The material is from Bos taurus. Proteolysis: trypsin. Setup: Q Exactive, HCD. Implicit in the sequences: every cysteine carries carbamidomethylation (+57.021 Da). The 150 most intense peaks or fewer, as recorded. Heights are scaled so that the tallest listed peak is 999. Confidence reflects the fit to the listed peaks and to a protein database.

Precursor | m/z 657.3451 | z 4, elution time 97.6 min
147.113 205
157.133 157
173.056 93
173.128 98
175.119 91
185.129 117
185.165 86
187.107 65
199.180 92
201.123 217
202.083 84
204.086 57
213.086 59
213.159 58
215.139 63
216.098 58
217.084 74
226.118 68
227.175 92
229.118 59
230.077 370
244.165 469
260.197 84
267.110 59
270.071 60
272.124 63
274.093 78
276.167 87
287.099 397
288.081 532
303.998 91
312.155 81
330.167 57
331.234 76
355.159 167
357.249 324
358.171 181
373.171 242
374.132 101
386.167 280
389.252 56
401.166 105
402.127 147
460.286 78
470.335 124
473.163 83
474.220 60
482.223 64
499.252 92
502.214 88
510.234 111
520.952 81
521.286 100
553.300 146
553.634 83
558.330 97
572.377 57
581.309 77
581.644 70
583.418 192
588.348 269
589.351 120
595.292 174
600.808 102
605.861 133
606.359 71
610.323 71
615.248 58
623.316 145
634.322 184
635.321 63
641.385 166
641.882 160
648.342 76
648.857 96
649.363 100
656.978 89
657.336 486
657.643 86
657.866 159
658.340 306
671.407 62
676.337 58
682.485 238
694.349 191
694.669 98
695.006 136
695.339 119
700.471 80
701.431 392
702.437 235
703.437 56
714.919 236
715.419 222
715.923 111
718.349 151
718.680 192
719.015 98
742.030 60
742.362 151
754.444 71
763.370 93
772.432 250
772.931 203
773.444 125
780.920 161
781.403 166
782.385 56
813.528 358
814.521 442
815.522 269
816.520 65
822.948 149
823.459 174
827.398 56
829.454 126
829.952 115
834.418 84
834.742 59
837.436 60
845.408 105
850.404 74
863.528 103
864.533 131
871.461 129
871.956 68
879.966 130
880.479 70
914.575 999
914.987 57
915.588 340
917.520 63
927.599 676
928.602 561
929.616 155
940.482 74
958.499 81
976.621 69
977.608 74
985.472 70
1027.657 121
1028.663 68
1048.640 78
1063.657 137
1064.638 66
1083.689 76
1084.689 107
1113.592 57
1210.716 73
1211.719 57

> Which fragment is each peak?
y1 (147.113), y2 (260.197), y3 (331.234), y5 (572.377), y6 (700.471), y7 (863.528), y8 (976.621), y9 (1063.657), y10 (1210.716), y10^2 (605.861), y11^2 (641.385), y12^2 (714.919), y13^2 (772.432), y14^2 (822.948), y15^2 (879.966), b3 (272.124), b5 (510.234), b6 (623.316), b6^2 (312.155), b7 (694.349), y15-NH3^2 (871.461), y16-NH3^2 (914.987), y17-NH3^2 (958.499), b7-H2O (676.337), b8-H2O (763.370), b9-H2O (850.404), a2 (187.107), y10^2 isotope (606.359), y11^2 isotope (641.882), y12^2 isotope (715.419), y12^2 2nd isotope (715.923), y13^2 isotope (772.931), y15-NH3^2 isotope (871.956), y10 isotope (1211.719)

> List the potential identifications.
VDGHTLASSNTDFAFSLYKQLALK - 0.99
Looks chimeric with: GDDITMVLILPK [z=2] - b2 (173.056), y2 (244.165), b3 (288.081), y3 (357.249), b4 (401.166), y4 (470.335), b5 (502.214), y5 (583.418), y6 (682.485), y7 (813.528), b8 (845.408), y8 (914.575), y9 (1027.657)